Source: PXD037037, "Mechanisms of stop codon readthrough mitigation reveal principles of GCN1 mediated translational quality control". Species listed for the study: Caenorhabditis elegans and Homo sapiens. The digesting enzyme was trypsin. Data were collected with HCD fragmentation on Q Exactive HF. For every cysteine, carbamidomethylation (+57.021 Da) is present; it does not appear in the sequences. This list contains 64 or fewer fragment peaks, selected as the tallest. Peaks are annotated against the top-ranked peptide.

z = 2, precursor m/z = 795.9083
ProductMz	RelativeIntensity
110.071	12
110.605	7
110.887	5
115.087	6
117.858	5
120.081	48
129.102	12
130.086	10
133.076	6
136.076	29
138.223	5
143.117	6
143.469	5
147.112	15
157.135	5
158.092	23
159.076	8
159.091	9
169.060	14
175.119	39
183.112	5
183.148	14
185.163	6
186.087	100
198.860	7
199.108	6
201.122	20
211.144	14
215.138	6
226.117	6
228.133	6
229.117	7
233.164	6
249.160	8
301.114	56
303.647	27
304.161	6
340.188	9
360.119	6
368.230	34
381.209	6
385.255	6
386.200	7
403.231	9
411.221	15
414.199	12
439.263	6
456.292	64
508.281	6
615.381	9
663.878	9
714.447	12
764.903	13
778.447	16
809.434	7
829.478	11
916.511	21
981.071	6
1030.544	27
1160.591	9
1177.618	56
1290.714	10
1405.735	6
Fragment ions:
Imm-F 120.081
a2 158.092
b2-NH3 169.060
y1 175.119
b2 186.087
internal-DI-CO 201.122
internal-DI 229.117
b3 301.114
y2 304.161
y3-NH3 386.200
y3 403.231
b4 414.199
y5 615.381
y6 714.447
y7 829.478
y8 916.511
y9 1030.544
y10-NH3 1160.591
y10 1177.618
y11 1290.714
y12 1405.735
Peptide candidates:
- NADIFNSDVVIVER (firm)
PTMs: none
Error: -1.8 ppm
Backbone bonds with an ion: 11 of 13
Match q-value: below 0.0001
From protein: Chromatin assembly factor 1 subunit A (CHAF1A, Q13111)